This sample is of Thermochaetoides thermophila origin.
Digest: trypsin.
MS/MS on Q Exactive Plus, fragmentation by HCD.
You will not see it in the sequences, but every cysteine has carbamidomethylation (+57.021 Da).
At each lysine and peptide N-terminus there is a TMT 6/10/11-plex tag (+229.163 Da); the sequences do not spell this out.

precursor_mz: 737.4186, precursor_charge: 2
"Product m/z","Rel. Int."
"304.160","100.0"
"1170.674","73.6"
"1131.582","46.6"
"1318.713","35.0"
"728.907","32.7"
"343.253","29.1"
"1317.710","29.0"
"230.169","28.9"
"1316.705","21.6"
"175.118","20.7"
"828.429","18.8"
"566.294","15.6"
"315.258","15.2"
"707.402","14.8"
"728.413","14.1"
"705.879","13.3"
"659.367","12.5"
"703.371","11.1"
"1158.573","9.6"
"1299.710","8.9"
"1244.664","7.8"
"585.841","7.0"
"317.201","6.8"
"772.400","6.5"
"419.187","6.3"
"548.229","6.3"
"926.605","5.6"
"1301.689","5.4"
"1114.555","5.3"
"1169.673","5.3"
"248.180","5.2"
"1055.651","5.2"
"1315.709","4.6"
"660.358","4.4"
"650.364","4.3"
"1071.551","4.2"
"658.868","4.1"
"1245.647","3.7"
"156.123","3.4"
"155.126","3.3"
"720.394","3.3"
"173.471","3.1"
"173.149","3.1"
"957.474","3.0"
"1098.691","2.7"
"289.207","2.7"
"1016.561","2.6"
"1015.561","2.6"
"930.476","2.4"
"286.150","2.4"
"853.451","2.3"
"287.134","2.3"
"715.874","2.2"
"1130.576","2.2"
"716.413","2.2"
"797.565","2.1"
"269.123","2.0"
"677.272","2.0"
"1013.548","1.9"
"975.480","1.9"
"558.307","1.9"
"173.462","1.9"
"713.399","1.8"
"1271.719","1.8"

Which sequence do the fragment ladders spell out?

The 2+ precursor at m/z 737.4186 corresponds to a neutral mass of 1472.823 Da.

y series read C-terminus first; origin at water plus a proton (19.018):
y1 175.118: +156.100 = R
y2 304.160: +129.042 = E
y3 419.187: +115.027 = D
y4 548.229: +129.042 = E
y5 677.272: +129.043 = E
y7 1131.582: +454.310 = a gap that may be K(+229.16) + P (this step gives no order)
Delta (MH+ - last y): 342.25 = L/I with the terminal +229.16

We read the b series from the N-terminus, starting from a proton (1.007):
b1 343.253: +342.246 = L/I with the terminal +229.16
b3 797.565: +454.312 = a gap that may be K(+229.16) + P (this step gives no order)
b4 926.605: +129.040 = E
b5 1055.651: +129.046 = E
b6 1170.674: +115.023 = D
b7 1299.710: +129.036 = E
Difference between MH+ less water and the last b ion: 156.11 = R

That gives L<454.312>EEDER; these steps do not settle the rest. L stands for leucine or isoleucine, which have the same mass.

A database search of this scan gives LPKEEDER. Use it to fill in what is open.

Gap 454.312 -> PK(+229.16) (454.311)
Calculated mass 1472.824 Da; observed 1472.823 Da.

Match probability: 0.99
Fragment matches: {"y1": 175.118, "tag ion": 230.169, "y2-H2O": 286.150, "y2-NH3": 287.134, "y2": 304.160, "a1": 315.258, "b1": 343.253, "y3": 419.187, "y4": 548.229, "y7²⁺": 566.294, "b6²⁺": 585.841, "b7²⁺": 650.364, "y5": 677.272, "int PKEE": 713.399, "parent-H2O²⁺": 728.413, "parent-NH3²⁺": 728.907, "b3": 797.565, "int PKEED": 828.429, "b4": 926.605, "int PKEEDE": 957.474, "b5": 1055.651, "y7-NH3": 1114.555, "y7": 1131.582, "b6": 1170.674, "a7": 1271.719, "b7": 1299.710}
Probable co-eluting peptide: SPTAADGTQLER/2 at m/z 737.89, with y6 703.371, b6 772.400, b8 930.476, y11 1158.573